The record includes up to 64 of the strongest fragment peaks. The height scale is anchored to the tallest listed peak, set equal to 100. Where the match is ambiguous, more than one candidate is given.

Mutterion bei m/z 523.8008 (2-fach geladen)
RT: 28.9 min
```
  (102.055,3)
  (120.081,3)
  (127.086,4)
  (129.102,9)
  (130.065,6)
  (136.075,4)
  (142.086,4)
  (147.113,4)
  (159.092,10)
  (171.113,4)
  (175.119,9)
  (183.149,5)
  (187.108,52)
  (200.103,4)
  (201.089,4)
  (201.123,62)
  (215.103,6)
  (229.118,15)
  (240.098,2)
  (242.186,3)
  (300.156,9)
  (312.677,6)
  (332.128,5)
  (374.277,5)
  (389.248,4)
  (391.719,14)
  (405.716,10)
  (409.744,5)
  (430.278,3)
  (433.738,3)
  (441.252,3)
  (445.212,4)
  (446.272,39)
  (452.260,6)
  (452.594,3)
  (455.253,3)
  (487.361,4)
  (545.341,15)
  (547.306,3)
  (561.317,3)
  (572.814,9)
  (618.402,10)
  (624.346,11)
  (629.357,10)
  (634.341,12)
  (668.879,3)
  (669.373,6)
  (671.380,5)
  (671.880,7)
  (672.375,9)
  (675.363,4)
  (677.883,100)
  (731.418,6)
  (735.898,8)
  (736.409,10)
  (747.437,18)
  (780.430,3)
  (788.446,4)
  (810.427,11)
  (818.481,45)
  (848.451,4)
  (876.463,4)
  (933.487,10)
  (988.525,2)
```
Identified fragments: {"147.113": "y_1", "374.277": "y_3", "487.361": "y_4", "618.402": "y_5", "747.437": "y_6", "818.481": "y_7", "409.744": "y_7++", "229.118": "b_2", "300.156": "b_3", "129.102": "y_1-H2O", "201.123": "a_2", "332.128": "internal AEM", "445.212": "internal IAEM", "102.055": "immonium E"}
Call: DIAEMLKVK
Confidence: secure
Modified residues: none
Elemental formula: C46H83N11O14S
Mass error: +2.7 ppm
Bonds covered: 6 of 8
Taxon: Akkermansia muciniphila
Precursor neutral mass: 1045.587 Da
Likely also present: DVPIRQEWVGTLR, 3+, precursor 523.62. Ions: y_1 175.119, b_2 215.103, y_3 389.248, y_4 446.272, y_5 545.341, y_6 731.418, y_8 988.525

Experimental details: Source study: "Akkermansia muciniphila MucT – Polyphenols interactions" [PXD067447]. The specimen is from Akkermansia muciniphila ATCC BAA-835. Sample conditions: strain: MucT (ATCC BAA-835); material: cells; medium: basal medium; treatment: vehicle control; time: 12 h. Enzyme: trypsin. Acquisition: HCD on Orbitrap Exploris 480.